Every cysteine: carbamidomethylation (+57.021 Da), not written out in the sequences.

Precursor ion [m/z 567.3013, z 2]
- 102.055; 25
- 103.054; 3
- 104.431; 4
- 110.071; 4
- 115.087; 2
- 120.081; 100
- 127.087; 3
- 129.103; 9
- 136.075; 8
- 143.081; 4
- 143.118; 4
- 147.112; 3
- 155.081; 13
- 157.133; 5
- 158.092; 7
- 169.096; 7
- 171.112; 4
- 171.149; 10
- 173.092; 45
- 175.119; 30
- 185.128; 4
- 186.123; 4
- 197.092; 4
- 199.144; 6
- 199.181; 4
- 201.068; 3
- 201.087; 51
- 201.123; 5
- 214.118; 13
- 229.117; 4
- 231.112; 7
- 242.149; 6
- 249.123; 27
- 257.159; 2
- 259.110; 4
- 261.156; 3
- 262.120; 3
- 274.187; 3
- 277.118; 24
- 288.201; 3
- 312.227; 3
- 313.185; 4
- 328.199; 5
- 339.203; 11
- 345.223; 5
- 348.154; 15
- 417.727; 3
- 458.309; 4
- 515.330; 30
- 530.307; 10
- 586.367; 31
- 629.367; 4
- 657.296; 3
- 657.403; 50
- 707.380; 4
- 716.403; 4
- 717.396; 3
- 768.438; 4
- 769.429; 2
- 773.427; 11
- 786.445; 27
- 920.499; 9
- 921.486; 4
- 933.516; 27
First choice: AEFEAAGLAVR
Estimated probability: 99%
Other candidates: -
Calculated mass: 1132.5877 Da
Precursor error: +0.3 ppm
Matched intensity: 74%
Bonds covered: 9 of 10
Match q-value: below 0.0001
Protein: N-carbamoyl-L-amino-acid hydrolase (L490_2236, A0ABR4RG51)
Protein positions: 48-58
Species: Bordetella bronchiseptica
Peak identities:
- 102.055; 25 imm(E)
- 103.054; 3 none
- 104.431; 4 none
- 110.071; 4 none
- 115.087; 2 internal-AA-CO
- 120.081; 100 imm(F)
- 127.087; 3 none
- 129.103; 9 none
- 136.075; 8 none
- 143.081; 4 internal-AA
- 143.118; 4 internal-GL-CO
- 147.112; 3 none
- 155.081; 13 none
- 157.133; 5 internal-LA-CO
- 158.092; 7 y1-NH3+
- 169.096; 7 none
- 171.112; 4 internal-GL
- 171.149; 10 none
- 173.092; 45 a2+
- 175.119; 30 y1+
- 185.128; 4 internal-LA
- 186.123; 4 none
- 197.092; 4 none
- 199.144; 6 none
- 199.181; 4 none
- 201.068; 3 none
- 201.087; 51 b2+
- 201.123; 5 none
- 214.118; 13 none
- 229.117; 4 none
- 231.112; 7 none
- 242.149; 6 internal-AGL
- 249.123; 27 internal-EF-CO
- 257.159; 2 y2-NH3+
- 259.110; 4 internal-EF-H2O
- 261.156; 3 none
- 262.120; 3 none
- 274.187; 3 y2+
- 277.118; 24 internal-EF
- 288.201; 3 none
- 312.227; 3 none
- 313.185; 4 internal-AAGL
- 328.199; 5 y3-NH3+
- 339.203; 11 none
- 345.223; 5 y3+
- 348.154; 15 b3+
- 417.727; 3 none
- 458.309; 4 y4+
- 515.330; 30 y5+
- 530.307; 10 none
- 586.367; 31 y6+
- 629.367; 4 none
- 657.296; 3 none
- 657.403; 50 y7+
- 707.380; 4 none
- 716.403; 4 none
- 717.396; 3 none
- 768.438; 4 y8-H2O+
- 769.429; 2 none
- 773.427; 11 none
- 786.445; 27 y8+
- 920.499; 9 none
- 921.486; 4 none
- 933.516; 27 y9+

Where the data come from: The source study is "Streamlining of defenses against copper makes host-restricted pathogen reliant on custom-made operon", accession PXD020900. The sample was prepared from Bordetella bronchiseptica. Sample details: material: cells; medium: Stainer-Scholte medium. Protein digestion was performed with trypsin. Mass spectrometer: Q Exactive.